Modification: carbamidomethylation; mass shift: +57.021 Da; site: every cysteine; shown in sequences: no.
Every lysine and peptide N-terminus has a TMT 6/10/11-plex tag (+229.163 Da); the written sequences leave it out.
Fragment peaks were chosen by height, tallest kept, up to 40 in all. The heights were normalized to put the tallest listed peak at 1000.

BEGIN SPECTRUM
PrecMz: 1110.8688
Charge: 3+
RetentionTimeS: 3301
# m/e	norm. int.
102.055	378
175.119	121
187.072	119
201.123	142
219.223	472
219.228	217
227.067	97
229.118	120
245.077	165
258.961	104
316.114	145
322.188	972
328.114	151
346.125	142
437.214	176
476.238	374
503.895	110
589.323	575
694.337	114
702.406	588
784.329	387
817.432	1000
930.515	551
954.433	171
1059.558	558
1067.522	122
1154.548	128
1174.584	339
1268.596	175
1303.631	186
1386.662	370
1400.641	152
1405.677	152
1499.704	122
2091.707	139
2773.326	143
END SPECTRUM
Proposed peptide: MDLIDLEDETIDAEVMNSLAVTMDDFR 90%
Modified residues: only the fixed ones
Theoretical neutral mass: 3329.5556 Da
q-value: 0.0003
Source protein: Transitional endoplasmic reticulum ATPase (VCP, P55072)
Location: 427-453
Observed mass: 3329.585 Da
Fragment ions:
* 817.432 = b5
* 322.188 = y2
* 702.406 = b4
* 589.323 = b3
* 1059.558 = b7
* 930.515 = b6
* 784.329 = y6
* 102.055 = imm. E
* 476.238 = b2
* 1386.662 = b10-H2O
* 1174.584 = b8
* 1303.631 = b9
* 437.214 = y3
* 1268.596 = y11
* 954.433 = y8
* 245.077 = int(ED)
* 328.114 = int(DET-H2O)
* 316.114 = int(DAE)
* 201.123 = int(SL)
* 346.125 = int(DET)
* 1154.548 = y10
* 1067.522 = y9
* 175.119 = y1
* 229.118 = int(DL)
* 187.072 = int(DA)
* 227.067 = int(ED-H2O)

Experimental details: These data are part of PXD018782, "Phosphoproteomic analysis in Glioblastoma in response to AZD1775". The biological material was derived from Homo sapiens. Protease for the digest: trypsin. Peptide fragmentation: HCD.